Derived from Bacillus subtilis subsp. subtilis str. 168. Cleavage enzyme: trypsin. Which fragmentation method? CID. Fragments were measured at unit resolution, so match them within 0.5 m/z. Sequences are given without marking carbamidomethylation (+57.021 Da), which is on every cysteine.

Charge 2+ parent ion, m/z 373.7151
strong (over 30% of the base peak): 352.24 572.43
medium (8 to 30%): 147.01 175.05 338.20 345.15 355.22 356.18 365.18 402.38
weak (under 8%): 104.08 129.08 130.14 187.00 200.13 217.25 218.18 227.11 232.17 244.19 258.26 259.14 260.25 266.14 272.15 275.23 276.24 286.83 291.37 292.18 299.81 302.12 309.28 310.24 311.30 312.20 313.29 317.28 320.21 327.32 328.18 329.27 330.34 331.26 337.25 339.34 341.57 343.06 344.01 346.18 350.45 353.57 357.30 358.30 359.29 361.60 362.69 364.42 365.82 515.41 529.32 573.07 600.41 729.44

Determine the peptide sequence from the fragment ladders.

A neutral mass of 745.416 Da follows from the precursor at m/z 373.7151 with charge 2+.

y series, read from the C-terminus, starting from water plus a proton (19.018):
y2 218.18: +199.16 = tentatively A + K/Q, order unknown
y3 331.26: +113.08 = L/I
y4 402.38: +71.12 = A
y5 515.41: +113.03 = L/I
y6 572.43: +57.02 = G
The whole peptide (MH+) lies 173.99 above the last y ion, matching perhaps S + S

From a start of one proton (1.007), the b ions read from the N-terminal end:
b? 175.05: +174.04 = perhaps S + S
b? 232.17: +57.12 = G
b? 345.15: +112.98 = L/I
b? 529.32: +184.17 = tentatively A + L/I, or P + S, order unknown
b? 600.41: +71.09 = A
From the end of the b ladder to the whole peptide (MH+, less water): 128.00 = K/Q

Combined: {174.04}GLALA(K/Q). These steps give only the mass of each gap. Leu and Ile weigh the same, so both are written L.

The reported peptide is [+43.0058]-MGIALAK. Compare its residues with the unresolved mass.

Gap 174.04 -> [+43.0058]-M (174.046)
Peptide mass: 745.416 Da (calculated).

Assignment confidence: 90%
What each peak is: 130.14: y1-NH3; 147.01: a1 or y1; 175.05: b1; 218.18: y2; 232.17: b2; 258.26: y5++; 317.28: a3; 327.32: b3-H2O; 331.26: y3; 345.15: b3; 402.38: y4; 515.41: y5; 529.32: b5; 572.43: y6; 600.41: b6